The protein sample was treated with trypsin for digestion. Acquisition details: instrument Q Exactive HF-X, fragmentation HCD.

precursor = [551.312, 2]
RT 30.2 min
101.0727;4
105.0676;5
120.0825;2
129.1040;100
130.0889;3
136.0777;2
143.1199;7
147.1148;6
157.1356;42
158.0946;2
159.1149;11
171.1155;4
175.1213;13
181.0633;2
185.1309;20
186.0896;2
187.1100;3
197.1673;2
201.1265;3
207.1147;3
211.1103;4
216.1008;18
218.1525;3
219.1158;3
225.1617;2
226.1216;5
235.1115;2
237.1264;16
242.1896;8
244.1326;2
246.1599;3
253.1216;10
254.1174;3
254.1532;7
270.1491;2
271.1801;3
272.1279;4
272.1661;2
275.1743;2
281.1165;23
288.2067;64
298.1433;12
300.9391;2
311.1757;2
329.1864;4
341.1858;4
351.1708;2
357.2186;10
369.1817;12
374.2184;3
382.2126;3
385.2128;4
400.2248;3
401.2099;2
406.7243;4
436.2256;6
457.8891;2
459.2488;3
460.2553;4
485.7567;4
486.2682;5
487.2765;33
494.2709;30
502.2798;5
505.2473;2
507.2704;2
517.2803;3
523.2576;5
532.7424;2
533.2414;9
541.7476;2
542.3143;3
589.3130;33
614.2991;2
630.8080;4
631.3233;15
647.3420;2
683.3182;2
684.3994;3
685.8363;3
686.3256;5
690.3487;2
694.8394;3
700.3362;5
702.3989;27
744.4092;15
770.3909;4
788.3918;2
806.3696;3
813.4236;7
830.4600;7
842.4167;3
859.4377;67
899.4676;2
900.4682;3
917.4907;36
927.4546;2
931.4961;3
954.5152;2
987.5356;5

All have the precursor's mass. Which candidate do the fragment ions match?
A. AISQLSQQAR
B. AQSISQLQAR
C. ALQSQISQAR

A, i.e. AISQLSQQAR. Matches among the b and y ions: 11 for A, 5 for B and 8 for C.

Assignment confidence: secure, 99%
What each peak is:
- 157.14: a2
- 917.49: y8
- 589.31: y5
- 702.40: y6
- 185.13: b2
- 175.12: y1
- 254.15: b3-H2O
- 830.46: y7
- 502.28: y4
- 329.19: int(ISQ)
- 406.72: y7-H2O^2
- 101.07: immonium Q
- 374.22: y3
- 900.47: y8-NH3
- 246.16: y2
- 400.22: b4
- 382.21: b4-H2O
- 459.25: y8^2
- 158.09: y1-NH3
- 272.17: b3
- 311.18: int(ISQ-H2O)